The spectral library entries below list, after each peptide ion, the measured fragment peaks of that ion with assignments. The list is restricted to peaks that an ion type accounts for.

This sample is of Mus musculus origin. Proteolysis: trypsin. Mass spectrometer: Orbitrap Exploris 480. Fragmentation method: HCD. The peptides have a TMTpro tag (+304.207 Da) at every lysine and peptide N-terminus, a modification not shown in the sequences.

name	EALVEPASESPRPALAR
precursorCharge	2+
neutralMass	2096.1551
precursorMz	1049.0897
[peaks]
175.119,26% [y1+]
305.214,6% [tag ion]
406.263,8% [a1+]
434.258,43% [b1+]
505.295,38% [b2+]
527.331,32% [y5+]
590.385,11% [a3+]
618.380,51% [b3+]
626.345,37% [y12++]
689.454,6% [a4+]
717.449,44% [b4+]
763.459,5% [y7-NH3+]
780.486,10% [y7+]
796.945,5% [y15++]
818.498,6% [a5+]
832.462,33% [y16++]
846.492,66% [b5+]
850.491,8% [y8-NH3+]
867.518,23% [y8+]
962.033,6% [b16++]
1014.581,5% [b7+]
1040.082,37% [precursor-H2O++]
1040.575,100% [precursor-NH3++]
1083.595,5% [y10+]
1230.658,8% [b9+]
1233.673,6% [y12-H2O+]
1234.657,29% [y12-NH3+]
1251.683,48% [y12+]
1363.699,10% [y13-NH3+]
1380.726,9% [y13+]
1462.767,6% [y14-NH3+]
1479.794,7% [y14+]
1570.843,8% [b12+]
1646.893,7% [y16-NH3+]
1663.914,5% [y16+]
$$$$
Match confidence: 99%

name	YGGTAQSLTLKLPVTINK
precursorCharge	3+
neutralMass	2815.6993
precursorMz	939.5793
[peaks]
101.072,20% [immonium Q]
136.076,41% [immonium Y]
169.134,6% [int. PV-CO]
183.150,8% [int. LP-CO]
197.129,6% [int. PV]
211.145,6% [int. LP]
215.140,6% [int. LT]
305.215,62% [tag ion]
440.285,15% [a1+]
451.321,91% [y1+]
468.279,26% [b1+]
525.305,14% [b2+]
565.366,51% [y2+]
647.443,13% [int. TLK]
678.452,23% [y3+]
683.372,7% [b4+]
754.412,18% [b5+]
779.498,26% [y4+]
865.016,73% [b11++]
882.469,14% [b6+]
921.559,31% [b12++]
969.502,13% [b7+]
975.621,100% [y6+]
1082.581,17% [b8+]
1088.708,23% [y7+]
1183.633,15% [b9+]
1296.716,6% [b10+]
$$$$
Match confidence: 99%

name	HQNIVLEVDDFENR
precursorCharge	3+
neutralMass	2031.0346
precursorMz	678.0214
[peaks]
101.072,9% [immonium Q]
102.056,2% [immonium E]
110.072,6% [immonium H]
120.081,5% [immonium F]
158.093,3% [y1-NH3+]
175.120,10% [y1+]
185.165,3% [int. IV-CO]
200.140,3% [int. NI-CO]
213.160,2% [int. IV]
215.140,2% [int. LE-CO]
221.641,4% [b1++]
228.135,2% [int. NI]
243.109,4% [int. QN]
243.135,4% [int. LE]
272.136,6% [y2-NH3+]
277.119,2% [int. FE]
285.670,31% [b2++]
289.162,13% [y2+]
305.215,4% [tag ion]
330.130,2% [int. VDD]
333.687,2% [b3-H2O++]
334.179,8% [b3-NH3++]
342.692,100% [b3++]
399.234,25% [b4++]
414.279,7% [a1+]
418.205,2% [y3+]
441.271,2% [int. VLEV]
442.275,33% [b1+]
448.769,5% [b5++]
548.249,2% [y4-NH3+]
565.275,25% [y4+]
570.334,7% [b2+]
663.275,2% [y5-NH3+]
680.302,18% [y5+]
684.378,9% [b3+]
795.330,10% [y6+]
797.463,3% [b4+]
894.399,11% [y7+]
896.532,2% [b5+]
1005.431,3% [y8-H2O+]
1023.442,13% [y8+]
1136.526,20% [y9+]
1235.594,10% [y10+]
$$$$
Match confidence: 99%

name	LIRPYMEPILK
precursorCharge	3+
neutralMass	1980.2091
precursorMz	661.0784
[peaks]
305.215,51% [tag ion]
384.259,31% [b4-NH3++]
390.304,17% [a1+]
418.299,55% [b1+]
451.321,100% [y1+]
521.207,14% [int. PYME]
531.384,24% [b2+]
564.405,79% [y2+]
590.349,48% [y7-H2O++]
604.347,66% [b7++]
652.874,64% [b8++]
670.459,60% [b3-NH3+]
687.485,15% [b3+]
709.415,45% [b9++]
765.956,16% [b10++]
774.543,79% [y4+]
930.576,30% [b5-NH3+]
1179.691,47% [a7+]
1190.663,18% [b7-NH3+]
1207.685,46% [b7+]
1389.828,82% [a9+]
1417.821,20% [b9+]
1502.911,37% [a10+]
1530.908,20% [b10+]
$$$$
Match confidence: 99%

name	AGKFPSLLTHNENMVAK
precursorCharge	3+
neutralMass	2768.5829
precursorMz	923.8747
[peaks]
110.072,30% [immonium H]
239.114,10% [int. TH]
244.093,7% [int. NE]
252.109,12% [int. HN]
305.214,23% [tag ion]
348.256,8% [a1+]
358.136,7% [int. NEN]
376.251,23% [b1+]
433.293,6% [b3++]
451.320,65% [y1+]
506.827,24% [b4++]
522.359,100% [y2+]
598.870,32% [b6++]
621.427,52% [y3+]
623.832,13% [y8++]
646.406,10% [b7-H2O++]
655.412,46% [b7++]
711.954,47% [b8++]
752.469,25% [y4+]
753.473,28% [b9-H2O++]
762.479,39% [b9++]
822.002,8% [b10-H2O++]
831.007,14% [b10++]
837.583,7% [a3+]
865.578,28% [b3+]
866.512,30% [y5+]
888.029,22% [b11++]
918.198,13% [precursor-NH3+++]
952.551,17% [b12++]
984.651,13% [a4+]
995.554,21% [y6+]
1009.572,40% [b13++]
1012.647,35% [b4+]
1075.092,19% [b14++]
1109.598,35% [y7+]
1124.628,10% [b15++]
1196.732,8% [b6+]
1246.656,16% [y8+]
1281.819,8% [a7+]
1309.816,13% [b7+]
1347.704,11% [y9+]
1422.902,16% [b8+]
1523.950,9% [b9+]
1757.957,8% [y13+]
$$$$
Match confidence: 99%